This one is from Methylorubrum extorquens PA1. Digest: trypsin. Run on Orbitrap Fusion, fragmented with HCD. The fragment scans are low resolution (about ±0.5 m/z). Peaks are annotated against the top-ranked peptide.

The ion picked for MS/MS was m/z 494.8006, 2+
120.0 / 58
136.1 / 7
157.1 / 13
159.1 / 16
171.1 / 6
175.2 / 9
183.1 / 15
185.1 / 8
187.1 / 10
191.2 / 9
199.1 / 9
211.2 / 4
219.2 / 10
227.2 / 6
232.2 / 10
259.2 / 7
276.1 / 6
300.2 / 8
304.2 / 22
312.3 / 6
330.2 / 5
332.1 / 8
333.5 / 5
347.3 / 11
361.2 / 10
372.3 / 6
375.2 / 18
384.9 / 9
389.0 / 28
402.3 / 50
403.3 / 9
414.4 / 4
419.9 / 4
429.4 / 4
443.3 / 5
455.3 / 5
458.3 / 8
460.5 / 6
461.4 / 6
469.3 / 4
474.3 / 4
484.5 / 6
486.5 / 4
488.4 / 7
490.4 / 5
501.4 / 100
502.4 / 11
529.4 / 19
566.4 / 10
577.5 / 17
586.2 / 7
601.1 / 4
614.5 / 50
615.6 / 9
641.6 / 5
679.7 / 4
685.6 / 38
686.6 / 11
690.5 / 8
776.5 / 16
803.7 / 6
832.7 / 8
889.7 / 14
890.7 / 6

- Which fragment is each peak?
  175.2 y(1)
232.2 y(2)
402.3 y(4)
501.4 y(5)
614.5 y(6)
685.6 y(7)
889.7 y(9)
157.1 b(2)
304.2 b(3)
375.2 b(4)
488.4 b(5)
276.1 a(3)
347.3 a(4)
120.0 immonium F
403.3 y(4) isotope
502.4 y(5) isotope
615.6 y(6) isotope
686.6 y(7) isotope
890.7 y(9) isotope

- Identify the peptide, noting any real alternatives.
  VGFAIVGLGR - almost certain

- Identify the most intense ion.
  m/z 501.4 is due to y(5), that is, the last 5 residues (VGLGR), charge 1+.

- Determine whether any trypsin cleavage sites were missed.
  Count: 0.

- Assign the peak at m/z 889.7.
  That's y(9) at m/z 889.7, in other words the last 9 residues (GFAIVGLGR), charge 1+.

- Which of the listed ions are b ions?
  b2, b3, b4 and b5.